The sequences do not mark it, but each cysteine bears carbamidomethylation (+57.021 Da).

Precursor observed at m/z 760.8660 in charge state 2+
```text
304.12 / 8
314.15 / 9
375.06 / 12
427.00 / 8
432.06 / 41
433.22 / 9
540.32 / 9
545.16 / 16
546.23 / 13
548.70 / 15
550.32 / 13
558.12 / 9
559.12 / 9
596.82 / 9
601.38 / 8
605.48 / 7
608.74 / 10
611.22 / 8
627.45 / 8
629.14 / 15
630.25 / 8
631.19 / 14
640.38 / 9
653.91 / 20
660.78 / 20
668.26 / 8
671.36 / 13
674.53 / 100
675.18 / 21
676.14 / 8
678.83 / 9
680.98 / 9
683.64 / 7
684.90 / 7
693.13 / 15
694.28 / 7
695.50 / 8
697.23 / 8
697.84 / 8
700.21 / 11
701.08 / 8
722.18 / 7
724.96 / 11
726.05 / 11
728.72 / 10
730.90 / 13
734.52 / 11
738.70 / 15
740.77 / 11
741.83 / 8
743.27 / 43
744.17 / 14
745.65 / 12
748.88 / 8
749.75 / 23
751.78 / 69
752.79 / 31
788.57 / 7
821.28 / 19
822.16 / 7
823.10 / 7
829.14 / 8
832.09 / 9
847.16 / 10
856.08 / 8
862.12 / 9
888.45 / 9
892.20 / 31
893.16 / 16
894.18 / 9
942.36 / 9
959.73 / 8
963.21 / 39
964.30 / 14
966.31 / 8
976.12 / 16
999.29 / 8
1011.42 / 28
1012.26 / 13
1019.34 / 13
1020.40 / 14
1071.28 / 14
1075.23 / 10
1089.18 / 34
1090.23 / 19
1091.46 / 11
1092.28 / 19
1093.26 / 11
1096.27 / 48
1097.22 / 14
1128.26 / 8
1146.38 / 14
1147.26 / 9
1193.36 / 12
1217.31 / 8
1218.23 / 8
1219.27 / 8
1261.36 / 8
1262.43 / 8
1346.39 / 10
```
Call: VDITEAAM(+15.99)ELGAER
Certainty: secure
Alternative assignments: none found
Formula: C62H105N17O25S | Precursor error: -0.9 ppm | Bond coverage: 12 of 13 | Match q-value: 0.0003 | Organism: Ceratopteris richardii | Precursor neutral mass: 1519.717 Da
Fragment matches: 304.12 [y2], 375.06 [y3], 432.06 [y4], 433.22 [y4 isotope], 545.16 [y5], 558.12 [b5], 611.22 [b6-H2O], 629.14 [b6], 630.25 [b6 isotope], 653.91 [y12^2], 700.21 [b7], 751.78 [p-H2O^2], 821.28 [y7], 822.16 [y7 isotope], 829.14 [b8-H2O], 847.16 [b8], 892.20 [y8], 893.16 [y8 isotope], 963.21 [y9], 964.30 [y9 isotope], 976.12 [b9], 1071.28 [b10-H2O], 1089.18 [b10], 1090.23 [b10 isotope], 1092.28 [y10], 1093.26 [y10 isotope], 1128.26 [b11-H2O], 1146.38 [b11], 1147.26 [b11 isotope], 1193.36 [y11], 1217.31 [b12], 1346.39 [b13]

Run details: Sampled organism(s): Ceratopteris richardii. Sample details: run type: fraction series; material: frond extract; extract: native extract, size exclusion chromatography. The sample was digested using trypsin. The peptides were measured on Orbitrap Fusion. The fragment scans are low resolution (about ±0.5 m/z).